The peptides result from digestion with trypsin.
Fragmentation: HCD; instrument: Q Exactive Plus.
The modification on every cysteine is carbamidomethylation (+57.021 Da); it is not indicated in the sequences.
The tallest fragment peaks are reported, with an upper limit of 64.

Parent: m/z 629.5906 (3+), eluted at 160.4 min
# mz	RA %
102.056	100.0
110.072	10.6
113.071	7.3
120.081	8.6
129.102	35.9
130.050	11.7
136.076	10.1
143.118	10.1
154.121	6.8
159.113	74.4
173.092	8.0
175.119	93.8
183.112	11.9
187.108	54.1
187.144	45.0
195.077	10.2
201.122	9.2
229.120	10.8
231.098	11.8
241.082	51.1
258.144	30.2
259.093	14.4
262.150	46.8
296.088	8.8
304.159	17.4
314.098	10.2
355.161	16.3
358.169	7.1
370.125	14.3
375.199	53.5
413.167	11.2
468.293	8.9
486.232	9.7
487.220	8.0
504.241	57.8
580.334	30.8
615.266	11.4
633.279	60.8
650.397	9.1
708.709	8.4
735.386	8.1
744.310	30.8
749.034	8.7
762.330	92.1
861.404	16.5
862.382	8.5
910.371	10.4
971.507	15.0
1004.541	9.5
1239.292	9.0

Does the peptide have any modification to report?
Yes, specifically phosphorylation on S5.

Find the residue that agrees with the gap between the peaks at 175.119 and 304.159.
The two peaks differ by 129.040; this matches glutamate (E), residue mass 129.043.

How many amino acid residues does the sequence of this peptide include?
The peptide is 16 residues long.

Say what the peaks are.
immonium E at 102.056 | a2+ at 159.113 | y1+ at 175.119 | b2+ at 187.108 | int EV-CO at 201.122 | int EV at 229.120 | int EE-CO at 231.098 | int EE-H2O at 241.082 | b3+ at 258.144 | int EE at 259.093 | y2+ at 304.159 | y3-NH3+ at 358.169 | y3+ at 375.199 | y4-H2O+ at 486.232 | y4-NH3+ at 487.220 | y4+ at 504.241 | y5-H2O+ at 615.266 | y5+ at 633.279 | y6-H2O+ at 744.310 | y6+ at 762.330 | y7+ at 861.404

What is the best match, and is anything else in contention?
SVAVS(ph)DEEEVEEEAER
Assignment confidence: 0.99

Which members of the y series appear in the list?
y1, y2, y3, y4, y5, y6 and y7.